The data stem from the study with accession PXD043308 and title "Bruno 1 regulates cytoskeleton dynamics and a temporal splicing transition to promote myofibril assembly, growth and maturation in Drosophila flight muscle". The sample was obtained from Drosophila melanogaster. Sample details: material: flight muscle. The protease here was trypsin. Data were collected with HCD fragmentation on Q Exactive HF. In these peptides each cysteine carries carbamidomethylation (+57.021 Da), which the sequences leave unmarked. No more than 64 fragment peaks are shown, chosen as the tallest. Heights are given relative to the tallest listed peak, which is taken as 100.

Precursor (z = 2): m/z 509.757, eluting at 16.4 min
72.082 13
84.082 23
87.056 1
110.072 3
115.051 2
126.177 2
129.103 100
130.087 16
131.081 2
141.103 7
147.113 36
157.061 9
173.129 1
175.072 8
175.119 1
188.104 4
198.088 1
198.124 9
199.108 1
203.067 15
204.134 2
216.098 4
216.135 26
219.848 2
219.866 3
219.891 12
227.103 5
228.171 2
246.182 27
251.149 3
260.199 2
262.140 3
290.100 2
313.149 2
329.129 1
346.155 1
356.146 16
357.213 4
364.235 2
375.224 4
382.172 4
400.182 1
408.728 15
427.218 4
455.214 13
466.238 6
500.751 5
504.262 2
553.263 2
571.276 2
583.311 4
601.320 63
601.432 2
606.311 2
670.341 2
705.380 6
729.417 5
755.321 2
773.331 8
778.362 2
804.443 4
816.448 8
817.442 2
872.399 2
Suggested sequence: SDSKPEEVK
Est. probability: 99%
Intensity explained: 81%
Cleavages seen: 8 of 8
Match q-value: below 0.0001
Precursor neutral mass: 1017.499 Da
Order not shown by the fragments: none
Ions assigned: y1 = 147.113, y2 = 246.182, y3 = 375.224, y4 = 504.262, y5 = 601.320, y6 = 729.417, y7 = 816.448, y7²⁺ = 408.728, y8²⁺ = 466.238, b2 = 203.067, b3 = 290.100, b7 = 773.331, b8 = 872.399, y1-H2O = 129.103, y1-NH3 = 130.087, y2-H2O = 228.171, y3-H2O = 357.213, y5-H2O = 583.311, b4-H2O = 400.182, b7-H2O = 755.321, a2 = 175.072, precursor-H2O²⁺ = 500.751, internal SK-H2O = 198.124, internal PE-CO = 199.108, internal SK = 216.135, internal PE = 227.103, internal PEE = 356.146, internal PEEV = 455.214, imm(V) = 72.082, imm(K-NH3) = 84.082